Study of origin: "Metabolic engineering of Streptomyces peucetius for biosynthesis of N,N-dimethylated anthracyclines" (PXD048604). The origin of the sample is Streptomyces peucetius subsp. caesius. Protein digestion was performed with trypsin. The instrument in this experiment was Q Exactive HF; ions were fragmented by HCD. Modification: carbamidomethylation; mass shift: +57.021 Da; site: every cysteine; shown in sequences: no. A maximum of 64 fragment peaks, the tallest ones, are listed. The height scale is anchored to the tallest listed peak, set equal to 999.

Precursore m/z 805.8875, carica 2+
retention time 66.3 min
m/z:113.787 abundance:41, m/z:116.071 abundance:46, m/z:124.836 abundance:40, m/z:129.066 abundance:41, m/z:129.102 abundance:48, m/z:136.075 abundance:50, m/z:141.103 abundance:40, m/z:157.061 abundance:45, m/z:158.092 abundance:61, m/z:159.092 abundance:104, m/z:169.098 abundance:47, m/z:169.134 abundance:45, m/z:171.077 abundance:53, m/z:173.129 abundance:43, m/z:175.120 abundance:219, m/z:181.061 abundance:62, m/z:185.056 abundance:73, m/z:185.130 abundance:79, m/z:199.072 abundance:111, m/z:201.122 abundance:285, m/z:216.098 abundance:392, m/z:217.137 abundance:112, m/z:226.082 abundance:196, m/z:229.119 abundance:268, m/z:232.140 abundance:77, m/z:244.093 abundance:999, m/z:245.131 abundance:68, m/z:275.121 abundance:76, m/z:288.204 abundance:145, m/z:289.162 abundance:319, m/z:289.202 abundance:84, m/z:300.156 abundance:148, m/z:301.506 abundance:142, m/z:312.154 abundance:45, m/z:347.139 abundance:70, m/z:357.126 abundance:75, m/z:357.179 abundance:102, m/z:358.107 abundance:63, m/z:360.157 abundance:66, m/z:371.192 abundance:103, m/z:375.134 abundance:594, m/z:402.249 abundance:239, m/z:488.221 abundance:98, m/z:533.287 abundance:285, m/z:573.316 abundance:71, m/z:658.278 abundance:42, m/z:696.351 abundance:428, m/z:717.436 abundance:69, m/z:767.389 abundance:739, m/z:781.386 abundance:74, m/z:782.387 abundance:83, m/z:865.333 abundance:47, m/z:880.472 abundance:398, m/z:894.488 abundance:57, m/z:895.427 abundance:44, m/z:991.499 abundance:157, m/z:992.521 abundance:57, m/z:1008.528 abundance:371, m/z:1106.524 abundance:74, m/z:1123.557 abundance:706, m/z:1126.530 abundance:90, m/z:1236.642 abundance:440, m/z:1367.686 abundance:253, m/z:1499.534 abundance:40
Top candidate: NEMLDQLAYMLGGR, 0.99
Chemical formula: C68H111N19O22S2; Calculated mass: 1609.7592 Da; Error: +0.7 ppm; Share of listed intensity explained: 79%; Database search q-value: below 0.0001; Order not fixed by the main ion series: N1-E2
Identified fragments: 175.120: y1, 232.140: y2, 289.162: y3, 402.249: y4, 533.287: y5, 696.351: y6, 767.389: y7, 880.472: y8, 1008.528: y9, 1123.557: y10, 1236.642: y11, 1367.686: y12, 244.093: b2, 375.134: b3, 488.221: b4, 158.092: y1-NH3, 991.499: y9-NH3, 1106.524: y10-NH3, 226.082: b2-H2O, 357.126: b3-H2O, 358.107: b3-NH3, 216.098: a2, 347.139: a3, 185.130: int LA, 201.122: int LD-CO, 217.137: int ML-CO, 229.119: int LD, 245.131: int ML, 357.179: int LDQ, 360.157: int MLD, 136.075: immonium Y